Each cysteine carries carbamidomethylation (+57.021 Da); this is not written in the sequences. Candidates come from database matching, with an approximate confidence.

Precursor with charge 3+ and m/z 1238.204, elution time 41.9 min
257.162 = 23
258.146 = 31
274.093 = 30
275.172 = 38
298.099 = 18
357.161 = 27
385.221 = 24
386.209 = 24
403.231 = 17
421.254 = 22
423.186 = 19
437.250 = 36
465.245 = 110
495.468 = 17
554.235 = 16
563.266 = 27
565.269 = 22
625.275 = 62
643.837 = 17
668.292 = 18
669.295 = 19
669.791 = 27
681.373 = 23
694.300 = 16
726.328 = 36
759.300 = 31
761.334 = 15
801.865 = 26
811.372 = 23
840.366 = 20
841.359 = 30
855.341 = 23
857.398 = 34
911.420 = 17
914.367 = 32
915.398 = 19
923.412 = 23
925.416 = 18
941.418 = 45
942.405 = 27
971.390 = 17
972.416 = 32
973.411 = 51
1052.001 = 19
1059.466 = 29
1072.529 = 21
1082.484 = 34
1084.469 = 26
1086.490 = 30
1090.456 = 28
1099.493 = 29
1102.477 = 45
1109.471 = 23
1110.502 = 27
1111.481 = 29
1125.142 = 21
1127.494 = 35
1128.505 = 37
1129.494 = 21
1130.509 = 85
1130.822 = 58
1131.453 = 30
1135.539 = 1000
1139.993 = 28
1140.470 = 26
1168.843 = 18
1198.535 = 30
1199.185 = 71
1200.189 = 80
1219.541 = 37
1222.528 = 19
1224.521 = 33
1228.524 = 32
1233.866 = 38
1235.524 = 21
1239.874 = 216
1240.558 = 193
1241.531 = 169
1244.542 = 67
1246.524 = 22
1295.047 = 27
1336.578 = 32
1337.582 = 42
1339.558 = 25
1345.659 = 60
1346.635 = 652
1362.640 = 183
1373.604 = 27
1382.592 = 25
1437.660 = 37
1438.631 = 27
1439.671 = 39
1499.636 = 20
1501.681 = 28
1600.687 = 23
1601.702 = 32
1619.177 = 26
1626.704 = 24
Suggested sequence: DVLHCTNTWNPVCATDDITYHN[Deamidated]ICTFCQQK [0.70]; else anything else [0.30]
Labelled peaks: 1241.531 -> b_10; 465.245 -> b_4; 625.275 -> b_5; 941.418 -> b_8; 1337.582 -> y_10 iso1; 275.172 -> y_2; 1128.505 -> b_9 iso1; 1437.660 -> b_12; 437.250 -> a_4; 726.328 -> b_6; 1127.494 -> b_9; 857.398 -> y_13(2+); 1224.521 -> b_10-17; 1336.578 -> y_10; 1601.702 -> y_12 iso1; 972.416 -> y_15(2+); 258.146 -> y_2-17; 1099.493 -> a_9; 669.791 -> b_11(2+); 563.266 -> y_4; 385.221 -> y_3-18; 386.209 -> y_3-17; 1109.471 -> b_9-18; 923.412 -> b_8-18; 811.372 -> y_6; 1600.687 -> y_12; 257.162 -> y_2-18; 840.366 -> b_7; 1499.636 -> y_11; 403.231 -> y_3

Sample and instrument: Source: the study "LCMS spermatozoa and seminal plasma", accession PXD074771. Derived from Equus caballus. Experimental condition: material: spermatozoa (semen pellet). enzyme=trypsin. Instrument and fragmentation method: Q Exactive HF, HCD.